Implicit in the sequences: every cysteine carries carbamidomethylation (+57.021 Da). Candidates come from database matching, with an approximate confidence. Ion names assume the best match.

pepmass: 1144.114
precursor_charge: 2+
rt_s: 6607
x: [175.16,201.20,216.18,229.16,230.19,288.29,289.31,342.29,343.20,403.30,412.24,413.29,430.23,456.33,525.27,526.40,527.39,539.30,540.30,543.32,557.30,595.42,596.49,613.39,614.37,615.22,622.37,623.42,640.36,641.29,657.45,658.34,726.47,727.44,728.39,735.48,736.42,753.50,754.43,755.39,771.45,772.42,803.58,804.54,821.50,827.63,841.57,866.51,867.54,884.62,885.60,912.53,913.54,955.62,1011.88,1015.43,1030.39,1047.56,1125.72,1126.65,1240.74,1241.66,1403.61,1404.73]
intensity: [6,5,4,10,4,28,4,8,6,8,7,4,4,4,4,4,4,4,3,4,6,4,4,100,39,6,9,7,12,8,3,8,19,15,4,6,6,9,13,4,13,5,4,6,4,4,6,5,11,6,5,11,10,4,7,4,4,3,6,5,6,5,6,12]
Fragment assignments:
y(1)+ 175.16
y(2)+ 288.29
y(3)+ 403.30
y(5)+ 613.39
y(6)+ 726.47
y(7)+ 841.57
y(8)+ 912.53
y(10)+ 1125.72
y(11)+ 1240.74
b(2)+ 229.16
b(3)+ 342.29
b(4)+ 456.33
b(5)+ 557.30
b(6)+ 658.34
b(7)+ 771.45
b(8)+ 884.62
b(9)+ 1047.56
y(5)-H2O+ 595.42
b(5)-H2O+ 539.30
b(6)-H2O+ 640.36
b(7)-H2O+ 753.50
b(7)-NH3+ 754.43
b(8)-H2O+ 866.51
b(8)-NH3+ 867.54
a(2)+ 201.20
y(5)+ isotope 614.37
b(7)-NH3+ isotope 755.39
b(7)+ isotope 772.42
y(10)+ isotope 1126.65
y(11)+ isotope 1241.66
Peptide: DLINTTLIYDNVADIPIDLR
Estimated confidence: confident
Modifications: none; Monoisotopic mass: 2286.2107 Da; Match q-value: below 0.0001; Source protein: Putative virion structural protein 8 (SPN3US_0081, G5DEH4); Taxon: Salmonella phage; Measured neutral mass: 2286.213 Da; Residues the ladder does not order: D1-L2, N11-V12, P16-I17

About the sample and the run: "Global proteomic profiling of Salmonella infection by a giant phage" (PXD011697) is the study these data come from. The biological source of the sample is Salmonella phage SPN3US. Conditions of this sample: material: cells; medium: M9CA medium with glucose. Peptides were generated by digestion with trypsin. Tandem mass spectra were obtained on Orbitrap Fusion Lumos. Low-resolution MS/MS; allow 0.5 m/z on fragment masses.